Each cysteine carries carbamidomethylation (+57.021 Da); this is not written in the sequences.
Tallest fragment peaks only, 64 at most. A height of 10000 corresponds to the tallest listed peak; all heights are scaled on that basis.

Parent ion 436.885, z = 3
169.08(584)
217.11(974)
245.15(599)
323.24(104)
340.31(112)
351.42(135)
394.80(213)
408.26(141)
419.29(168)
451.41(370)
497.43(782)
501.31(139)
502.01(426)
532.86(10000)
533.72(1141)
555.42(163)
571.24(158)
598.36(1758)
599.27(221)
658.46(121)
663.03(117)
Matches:
  IMYLAEEHFR	90%
PTMs: none | Elemental formula: C60H89N15O16S | Theoretical neutral mass: 1307.6332 Da | Intensity explained: 76% | Backbone bonds with an ion: 4 of 9 | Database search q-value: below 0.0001 | Neutral mass: 1307.633 Da
Labelled peaks:
169.08(584) [?]
217.11(974) [a2]
245.15(599) [b2]
323.24(104) [?]
340.31(112) [?]
351.42(135) [?]
394.80(213) [y6 2+]
408.26(141) [?]
419.29(168) [?]
451.41(370) [y7 2+]
497.43(782) [?]
501.31(139) [?]
502.01(426) [?]
532.86(10000) [y8 2+]
533.72(1141) [?]
555.42(163) [?]
571.24(158) [?]
598.36(1758) [y9 2+]
599.27(221) [?]
658.46(121) [?]
663.03(117) [?]

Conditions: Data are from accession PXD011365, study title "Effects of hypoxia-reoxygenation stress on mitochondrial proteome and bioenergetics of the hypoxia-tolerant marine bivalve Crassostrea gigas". The analysed material came from Magallana gigas. The enzyme used for digestion was trypsin. Fragments were measured at unit resolution, so match them within 0.5 m/z.